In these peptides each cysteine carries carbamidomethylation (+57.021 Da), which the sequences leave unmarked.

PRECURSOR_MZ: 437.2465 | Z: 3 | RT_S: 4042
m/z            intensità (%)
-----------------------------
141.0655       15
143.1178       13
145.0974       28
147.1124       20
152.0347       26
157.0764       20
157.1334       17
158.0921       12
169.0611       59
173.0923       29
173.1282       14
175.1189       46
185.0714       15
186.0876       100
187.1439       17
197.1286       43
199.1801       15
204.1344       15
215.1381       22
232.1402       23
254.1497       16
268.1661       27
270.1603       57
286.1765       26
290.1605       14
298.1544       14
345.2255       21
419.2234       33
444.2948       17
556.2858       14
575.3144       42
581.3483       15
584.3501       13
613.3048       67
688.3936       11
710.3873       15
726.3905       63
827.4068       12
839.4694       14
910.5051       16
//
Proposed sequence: GQITAILGHSGAGK - 80% or GQITALLGHSGAGK - 15%
Precursor neutral mass: 1308.718 Da
Ions assigned for the leading candidate:
y1 147.1124
y2 204.1344
y5 419.2234
y6 556.2858
y7 613.3048
y8 726.3905
y9 839.4694
y10 910.5051
b2 186.0876
b6 584.3501
y7-H2O++ 298.1544
b2-NH3 169.0611
a2 158.0921
internal-TA-CO 145.0974
internal-TA 173.0923
internal-IT-CO 187.1439
internal-IT-H2O 197.1286
internal-IT 215.1381
internal-ITA-H2O 268.1661
internal-ITA 286.1765

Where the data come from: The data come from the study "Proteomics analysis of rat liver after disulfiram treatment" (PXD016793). Organism(s): Rattus norvegicus. The sample: strain: Sprague-Dawley; material: liver; treatment: none (standard diet alone); dose: 0 mg/kg body weight; medium: standard diet; time: 12 weeks. Protein digestion was performed with trypsin. The instrument in this experiment was Q Exactive; ions were fragmented by HCD.